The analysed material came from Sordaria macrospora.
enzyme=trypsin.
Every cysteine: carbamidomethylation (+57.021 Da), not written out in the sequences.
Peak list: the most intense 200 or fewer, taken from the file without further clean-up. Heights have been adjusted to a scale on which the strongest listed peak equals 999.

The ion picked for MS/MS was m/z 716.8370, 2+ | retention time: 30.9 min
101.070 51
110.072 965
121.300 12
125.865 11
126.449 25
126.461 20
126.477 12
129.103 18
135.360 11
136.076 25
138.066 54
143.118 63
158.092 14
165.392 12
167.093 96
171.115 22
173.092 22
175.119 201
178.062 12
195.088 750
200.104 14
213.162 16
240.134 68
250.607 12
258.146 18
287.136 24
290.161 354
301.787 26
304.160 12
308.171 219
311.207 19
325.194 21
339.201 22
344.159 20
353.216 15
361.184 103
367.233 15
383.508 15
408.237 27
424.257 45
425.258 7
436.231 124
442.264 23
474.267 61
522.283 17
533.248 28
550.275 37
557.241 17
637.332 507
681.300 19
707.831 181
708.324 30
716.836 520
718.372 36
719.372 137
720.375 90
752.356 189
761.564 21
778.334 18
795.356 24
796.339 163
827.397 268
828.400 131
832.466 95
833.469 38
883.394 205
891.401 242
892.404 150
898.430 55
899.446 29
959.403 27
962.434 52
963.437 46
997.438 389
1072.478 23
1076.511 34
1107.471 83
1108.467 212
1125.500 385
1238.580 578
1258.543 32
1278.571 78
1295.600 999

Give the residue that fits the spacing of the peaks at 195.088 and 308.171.
Observed 113.083, residue mass 113.084, matched to leucine or isoleucine (L/I).

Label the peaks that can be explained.
imm. Q at 101.070, imm. H at 110.072, imm. Y at 136.076, y1-NH3 at 158.092, a2 at 167.093, y1 at 175.119, b2 at 195.088, y2-NH3 at 287.136, b3-H2O at 290.161, y2 at 304.160, b3 at 308.171, y3-NH3 at 344.159, y3 at 361.184, a4 at 408.237, b4 at 436.231, y4 at 474.267, b5-NH3 at 533.248, b5 at 550.275, y5 at 637.332, b6 at 681.300, precursor-H2O^2 at 707.831, precursor-NH3^2 at 708.324, precursor^2 at 716.836, y6 at 752.356, b7-H2O at 778.334, b7 at 796.339, y7 at 883.394, b8 at 959.403, y8 at 997.438, b9 at 1072.478, y9-H2O at 1107.471, y9-NH3 at 1108.467, y9 at 1125.500, y10 at 1238.580, b11 at 1258.543, y11-NH3 at 1278.571, y11 at 1295.600

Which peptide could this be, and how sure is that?
HGLQNMDYLGER [secure, 99%]

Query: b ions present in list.
b2, b3, b4, b5, b6, b7, b8, b9 and b11.

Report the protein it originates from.
Glycogen debranching enzyme (SMACR_01428, A0A8S8ZXT7), residues 369 to 380.

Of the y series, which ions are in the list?
y1, y2, y3, y4, y5, y6, y7, y8, y9, y10 and y11.

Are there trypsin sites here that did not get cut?
None present.